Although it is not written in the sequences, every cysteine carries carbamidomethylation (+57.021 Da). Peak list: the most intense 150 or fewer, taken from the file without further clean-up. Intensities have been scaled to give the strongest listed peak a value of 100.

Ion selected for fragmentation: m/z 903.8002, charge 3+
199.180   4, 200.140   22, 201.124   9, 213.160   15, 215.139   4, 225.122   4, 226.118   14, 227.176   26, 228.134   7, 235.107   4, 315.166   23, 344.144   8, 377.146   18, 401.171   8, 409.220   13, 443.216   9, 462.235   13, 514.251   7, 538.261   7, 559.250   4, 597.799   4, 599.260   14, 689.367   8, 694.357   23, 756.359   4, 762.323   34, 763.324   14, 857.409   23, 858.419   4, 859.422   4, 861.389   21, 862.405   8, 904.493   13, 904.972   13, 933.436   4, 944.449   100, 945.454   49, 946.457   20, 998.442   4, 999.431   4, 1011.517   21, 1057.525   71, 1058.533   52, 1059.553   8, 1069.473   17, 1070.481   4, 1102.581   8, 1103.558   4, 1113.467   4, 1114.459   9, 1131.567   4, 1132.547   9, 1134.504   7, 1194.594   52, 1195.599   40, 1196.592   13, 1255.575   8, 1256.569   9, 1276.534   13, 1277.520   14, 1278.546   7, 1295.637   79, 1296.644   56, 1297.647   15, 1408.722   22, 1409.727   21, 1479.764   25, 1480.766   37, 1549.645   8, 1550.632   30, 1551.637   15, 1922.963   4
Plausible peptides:
- AKDFNIVLDDVAITHLSYGVEFSR [99%]
PTMs: none; Formula: C123H189N31O38; Share of listed intensity explained: 69%; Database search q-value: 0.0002; Residues whose order the peaks leave open: A1-K2, N5-I6, V7-D10, G19-V20, F22-R24
Assignments: 200.140 b2, 201.124 int. LS, 213.160 int. IV, 215.139 int. IT, 228.134 int. NI, 235.107 int. FS, 315.166 b3, 344.144 int. LDD, 377.146 int. DFN, 409.220 y3, 443.216 int. VLDD, 462.235 b4, 538.261 y4, 559.250 b5-NH3, 597.799 y10²⁺, 689.367 b6, 694.357 y6, 857.409 y7, 858.419 y7 13C, 859.422 y7 13C2, 944.449 y8, 945.454 y8 13C, 946.457 y8 13C2, 1057.525 y9, 1058.533 y9 13C, 1131.567 b10, 1194.594 y10, 1195.599 y10 13C, 1196.592 y10 13C2, 1295.637 y11, 1296.644 y11 13C, 1297.647 y11 13C2, 1408.722 y12, 1409.727 y12 13C, 1479.764 y13, 1480.766 y13 13C

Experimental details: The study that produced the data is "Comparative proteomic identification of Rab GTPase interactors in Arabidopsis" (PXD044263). Biological source: Arabidopsis thaliana. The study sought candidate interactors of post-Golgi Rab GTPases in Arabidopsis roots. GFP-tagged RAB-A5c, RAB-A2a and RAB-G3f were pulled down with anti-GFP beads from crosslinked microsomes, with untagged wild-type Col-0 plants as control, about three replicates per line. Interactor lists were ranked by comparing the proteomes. Sample conditions: strain: Col-0; material: roots; treatment: naphthyl acetic acid; dose: 5 µM; time: 3 days after treatment (17 days growth); medium: 0.3x Murashige and Skoog, 1% sucrose, liquid; extract: anti-GFP co-immunoprecipitation of crosslinked microsomes. Proteins were subjected to digestion with trypsin. Which instrument? Q Exactive.